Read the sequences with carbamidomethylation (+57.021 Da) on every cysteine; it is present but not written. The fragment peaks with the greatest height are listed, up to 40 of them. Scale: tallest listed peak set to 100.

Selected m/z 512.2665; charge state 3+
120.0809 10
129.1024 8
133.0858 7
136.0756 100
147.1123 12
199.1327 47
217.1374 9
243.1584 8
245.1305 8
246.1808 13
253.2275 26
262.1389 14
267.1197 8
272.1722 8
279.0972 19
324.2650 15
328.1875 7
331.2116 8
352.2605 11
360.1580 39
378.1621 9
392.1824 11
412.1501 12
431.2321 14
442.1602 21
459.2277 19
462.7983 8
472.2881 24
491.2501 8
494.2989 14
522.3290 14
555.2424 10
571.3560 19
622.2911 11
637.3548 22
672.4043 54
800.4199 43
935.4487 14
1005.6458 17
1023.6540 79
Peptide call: MLDVYIYDYLVK (99%)
Calculated monoisotopic mass: 1533.7789 Da
Mass error: -0.8 ppm
Backbone bonds with an ion: 9 of 11
Residues the ladder does not order: M1-L2, Y9-L10
Explained peaks: y1-H2O at 129.1024, Imm-Y at 136.0756, y1 at 147.1123, a2 at 217.1374, b2 at 245.1305, y2 at 246.1808, int(LDV) at 328.1875, b3 at 360.1580, int(IYD) at 392.1824, a4 at 431.2321, int(YDY) at 442.1602, b4 at 459.2277, int(LDVY) at 491.2501, y4 at 522.3290, int(YIYD) at 555.2424, b5 at 622.2911, y5 at 637.3548, y6 at 800.4199

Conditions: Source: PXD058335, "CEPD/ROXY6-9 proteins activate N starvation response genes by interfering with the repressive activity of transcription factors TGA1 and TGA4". The sample under study is from Arabidopsis thaliana. Recorded for this sample: strain: Col-0; material: root; treatment: biotin 150 µM, 1 h; extract: streptavidin pull-down of biotinylated proteins. Enzyme: trypsin. The instrument was Q Exactive HF. Fragments with a clear isotope pattern were recalculated as singly charged ions.